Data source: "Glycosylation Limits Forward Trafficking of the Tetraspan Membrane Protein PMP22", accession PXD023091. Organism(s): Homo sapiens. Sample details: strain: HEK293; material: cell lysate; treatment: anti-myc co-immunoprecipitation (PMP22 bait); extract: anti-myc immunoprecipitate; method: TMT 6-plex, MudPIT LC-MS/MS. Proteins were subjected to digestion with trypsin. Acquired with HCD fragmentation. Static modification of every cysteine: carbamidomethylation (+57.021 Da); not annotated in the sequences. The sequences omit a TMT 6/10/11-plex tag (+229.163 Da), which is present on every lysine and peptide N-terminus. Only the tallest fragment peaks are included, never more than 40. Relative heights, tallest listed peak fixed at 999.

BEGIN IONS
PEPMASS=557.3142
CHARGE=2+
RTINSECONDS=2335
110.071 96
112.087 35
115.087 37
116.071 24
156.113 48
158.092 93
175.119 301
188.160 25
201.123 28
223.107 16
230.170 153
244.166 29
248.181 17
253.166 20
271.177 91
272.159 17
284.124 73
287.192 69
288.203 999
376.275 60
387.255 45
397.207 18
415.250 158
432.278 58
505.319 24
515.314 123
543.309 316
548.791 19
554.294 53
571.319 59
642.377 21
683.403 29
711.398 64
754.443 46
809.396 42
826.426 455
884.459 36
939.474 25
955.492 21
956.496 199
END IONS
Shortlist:
#1 GQQPADLR: secure, 99%
PTMs: only the fixed ones
Calculated monoisotopic mass: 1112.6141 Da
Precursor error: -0.2 ppm
Intensity explained: 79%
Taxon: Homo sapiens
Neutral mass: 1112.614 Da
Residues whose order the peaks leave open: P4-A5
Peaks accounted for: 112.087 = imm R-NH3, 158.092 = y1-NH3, 175.119 = y1, 230.170 = whole tag, 271.177 = y2-NH3, 284.124 = internal PAD, 287.192 = b1, 288.203 = y2, 387.255 = a2, 397.207 = internal PADL, 415.250 = b2, 515.314 = a3, 543.309 = b3, 554.294 = y5-NH3, 571.319 = y5, 683.403 = a5, 711.398 = b5, 809.396 = b6-NH3, 826.426 = b6